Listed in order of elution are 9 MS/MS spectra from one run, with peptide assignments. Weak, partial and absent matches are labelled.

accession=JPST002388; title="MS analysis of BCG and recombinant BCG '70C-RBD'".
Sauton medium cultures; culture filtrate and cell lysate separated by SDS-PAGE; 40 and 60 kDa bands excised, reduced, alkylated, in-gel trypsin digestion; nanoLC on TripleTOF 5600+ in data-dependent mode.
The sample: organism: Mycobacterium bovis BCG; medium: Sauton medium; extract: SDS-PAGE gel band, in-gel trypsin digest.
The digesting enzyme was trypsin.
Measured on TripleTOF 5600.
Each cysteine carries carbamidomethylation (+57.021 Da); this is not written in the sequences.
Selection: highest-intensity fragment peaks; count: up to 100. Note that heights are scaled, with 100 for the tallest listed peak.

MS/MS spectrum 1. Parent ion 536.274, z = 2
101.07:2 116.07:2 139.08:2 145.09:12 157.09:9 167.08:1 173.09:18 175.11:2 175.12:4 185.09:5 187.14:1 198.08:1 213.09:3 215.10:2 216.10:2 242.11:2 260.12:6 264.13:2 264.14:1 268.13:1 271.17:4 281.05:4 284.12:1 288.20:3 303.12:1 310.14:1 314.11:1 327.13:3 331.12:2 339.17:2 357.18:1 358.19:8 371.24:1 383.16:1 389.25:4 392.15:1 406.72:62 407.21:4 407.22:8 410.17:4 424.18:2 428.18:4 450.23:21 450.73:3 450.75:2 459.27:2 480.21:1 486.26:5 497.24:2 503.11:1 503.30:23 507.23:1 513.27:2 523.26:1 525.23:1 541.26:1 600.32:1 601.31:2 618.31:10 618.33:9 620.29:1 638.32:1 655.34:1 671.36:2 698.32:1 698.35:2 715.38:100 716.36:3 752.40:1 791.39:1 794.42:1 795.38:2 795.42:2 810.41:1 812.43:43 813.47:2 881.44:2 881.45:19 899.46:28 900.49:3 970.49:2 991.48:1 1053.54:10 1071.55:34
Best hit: unknown

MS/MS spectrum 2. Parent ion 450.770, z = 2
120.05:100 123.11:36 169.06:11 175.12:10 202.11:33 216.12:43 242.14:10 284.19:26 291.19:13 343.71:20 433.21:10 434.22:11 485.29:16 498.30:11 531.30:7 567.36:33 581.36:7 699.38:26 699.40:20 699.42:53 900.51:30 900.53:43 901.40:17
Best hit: no reliable match

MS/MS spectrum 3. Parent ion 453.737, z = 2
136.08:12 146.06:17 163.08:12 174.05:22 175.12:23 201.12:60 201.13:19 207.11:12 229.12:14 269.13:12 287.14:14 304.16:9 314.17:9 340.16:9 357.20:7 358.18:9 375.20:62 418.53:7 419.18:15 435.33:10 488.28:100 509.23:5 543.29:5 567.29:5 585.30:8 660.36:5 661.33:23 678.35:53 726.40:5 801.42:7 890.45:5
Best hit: SSMILEAR
Confidence: 50%
Peak identities:
175.12: y1
375.20: y3
488.28: y4
661.33: b6
801.42: y7-18
314.17: internal-LEA

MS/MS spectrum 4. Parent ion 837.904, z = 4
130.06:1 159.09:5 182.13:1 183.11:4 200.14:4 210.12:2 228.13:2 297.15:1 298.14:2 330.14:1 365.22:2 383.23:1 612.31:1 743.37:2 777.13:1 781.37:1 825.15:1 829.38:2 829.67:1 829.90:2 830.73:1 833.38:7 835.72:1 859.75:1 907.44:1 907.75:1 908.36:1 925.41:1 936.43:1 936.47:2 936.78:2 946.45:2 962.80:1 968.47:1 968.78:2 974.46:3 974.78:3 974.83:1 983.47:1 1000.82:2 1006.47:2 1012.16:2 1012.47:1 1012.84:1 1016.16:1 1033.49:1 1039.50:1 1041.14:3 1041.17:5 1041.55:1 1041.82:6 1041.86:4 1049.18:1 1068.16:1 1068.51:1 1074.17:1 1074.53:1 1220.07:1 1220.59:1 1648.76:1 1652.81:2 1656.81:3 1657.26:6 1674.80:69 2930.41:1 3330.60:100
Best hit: not identified

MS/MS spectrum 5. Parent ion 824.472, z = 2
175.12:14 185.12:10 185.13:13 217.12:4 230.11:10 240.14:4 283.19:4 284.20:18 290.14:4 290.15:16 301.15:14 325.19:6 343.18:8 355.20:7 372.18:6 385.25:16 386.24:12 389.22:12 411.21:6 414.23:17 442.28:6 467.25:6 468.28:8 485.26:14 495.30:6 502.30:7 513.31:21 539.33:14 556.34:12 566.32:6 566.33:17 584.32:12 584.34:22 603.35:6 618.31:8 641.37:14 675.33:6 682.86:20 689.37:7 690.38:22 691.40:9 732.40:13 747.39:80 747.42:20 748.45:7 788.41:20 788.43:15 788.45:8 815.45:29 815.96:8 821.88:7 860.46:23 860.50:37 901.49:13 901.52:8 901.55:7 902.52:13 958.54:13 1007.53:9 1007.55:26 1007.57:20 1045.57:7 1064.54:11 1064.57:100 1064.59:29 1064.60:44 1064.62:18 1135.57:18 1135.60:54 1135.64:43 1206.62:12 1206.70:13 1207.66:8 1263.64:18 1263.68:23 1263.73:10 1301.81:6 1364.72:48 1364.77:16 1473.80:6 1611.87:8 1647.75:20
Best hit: no reliable match

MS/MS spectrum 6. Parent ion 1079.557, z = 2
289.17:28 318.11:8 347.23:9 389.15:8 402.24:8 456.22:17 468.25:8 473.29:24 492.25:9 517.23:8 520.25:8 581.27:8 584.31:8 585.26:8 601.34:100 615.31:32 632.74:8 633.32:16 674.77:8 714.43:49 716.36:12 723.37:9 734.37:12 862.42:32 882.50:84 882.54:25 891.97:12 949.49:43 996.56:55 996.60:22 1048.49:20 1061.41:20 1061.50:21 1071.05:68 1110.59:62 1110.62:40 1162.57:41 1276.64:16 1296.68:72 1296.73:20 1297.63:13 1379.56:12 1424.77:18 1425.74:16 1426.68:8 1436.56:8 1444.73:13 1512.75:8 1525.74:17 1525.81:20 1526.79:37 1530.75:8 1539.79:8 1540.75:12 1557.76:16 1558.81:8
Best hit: none found
A peptide near this m/z would explain some peaks: IFNGSITQWNNPAIQALNR, charge 2, m/z 1079.07; its peaks: y3 402.24, y4 473.29, y5 601.34, y6 714.43, y9 996.56, y11 1296.68

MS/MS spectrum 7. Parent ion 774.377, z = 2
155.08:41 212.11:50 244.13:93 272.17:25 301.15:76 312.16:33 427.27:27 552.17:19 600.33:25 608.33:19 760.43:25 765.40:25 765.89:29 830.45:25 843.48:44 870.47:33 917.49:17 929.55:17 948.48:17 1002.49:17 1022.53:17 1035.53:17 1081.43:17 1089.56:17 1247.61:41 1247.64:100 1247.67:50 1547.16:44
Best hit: not identified

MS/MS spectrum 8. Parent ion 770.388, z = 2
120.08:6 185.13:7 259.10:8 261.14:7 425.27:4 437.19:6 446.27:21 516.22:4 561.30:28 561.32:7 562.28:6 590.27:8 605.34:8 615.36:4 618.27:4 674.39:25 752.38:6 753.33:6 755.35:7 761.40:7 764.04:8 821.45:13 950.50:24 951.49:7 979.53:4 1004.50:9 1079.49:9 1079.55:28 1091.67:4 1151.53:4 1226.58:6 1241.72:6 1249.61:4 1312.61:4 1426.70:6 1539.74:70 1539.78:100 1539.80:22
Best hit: unassigned

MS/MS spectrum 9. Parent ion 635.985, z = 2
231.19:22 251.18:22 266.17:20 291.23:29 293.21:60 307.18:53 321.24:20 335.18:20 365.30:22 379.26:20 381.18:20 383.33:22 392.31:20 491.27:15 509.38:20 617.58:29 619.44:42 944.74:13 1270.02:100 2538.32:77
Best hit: not identified